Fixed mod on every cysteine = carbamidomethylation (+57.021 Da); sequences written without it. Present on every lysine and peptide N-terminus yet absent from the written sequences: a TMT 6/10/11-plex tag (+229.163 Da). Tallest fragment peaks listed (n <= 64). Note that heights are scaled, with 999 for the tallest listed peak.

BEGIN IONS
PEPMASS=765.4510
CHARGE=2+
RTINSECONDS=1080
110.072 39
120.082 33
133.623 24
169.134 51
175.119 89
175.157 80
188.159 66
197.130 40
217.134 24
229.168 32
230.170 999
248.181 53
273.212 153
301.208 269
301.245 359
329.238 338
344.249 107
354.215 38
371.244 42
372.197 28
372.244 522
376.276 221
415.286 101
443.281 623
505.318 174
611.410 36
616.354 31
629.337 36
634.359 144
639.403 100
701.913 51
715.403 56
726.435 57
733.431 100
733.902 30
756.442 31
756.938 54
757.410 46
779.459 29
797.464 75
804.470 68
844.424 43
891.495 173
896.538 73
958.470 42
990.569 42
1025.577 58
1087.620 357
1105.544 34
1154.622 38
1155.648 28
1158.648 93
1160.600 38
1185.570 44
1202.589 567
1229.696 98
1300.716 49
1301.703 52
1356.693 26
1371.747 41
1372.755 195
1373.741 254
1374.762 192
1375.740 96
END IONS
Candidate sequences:
* AAAPVSAVEEK - 99%
Modifications: only the fixed ones; Mass error: +0.5 ppm; Share of listed intensity explained: 61%; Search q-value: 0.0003; Organism: Gallus gallus; Stretches of unproven order: none
Labelled peaks: 376.276 y1, 505.318 y2, 634.359 y3, 733.431 y4, 804.470 y5, 891.495 y6, 990.569 y7, 1087.620 y8, 1158.648 y9, 1229.696 y10, 301.208 b1, 372.244 b2, 443.281 b3, 639.403 b5, 726.435 b6, 797.464 b7, 896.538 b8, 1025.577 b9, 1154.622 b10, 616.354 y3-18, 779.459 b7-18, 273.212 a1, 344.249 a2, 415.286 a3, 611.410 a5, 756.442 parent-18^2, 756.938 parent-17^2, 169.134 int. PV-28, 197.130 int. PV, 230.170 cleaved tag

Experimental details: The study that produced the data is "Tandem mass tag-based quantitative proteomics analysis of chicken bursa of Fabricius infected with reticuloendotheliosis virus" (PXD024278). Organism of origin: Gallus gallus. The sample: strain: specific-pathogen-free chicken; material: bursa of Fabricius; fraction: 5. The proteins were cleaved with trypsin. Mass spectrometer: Q Exactive Plus. Fragmentation method: HCD.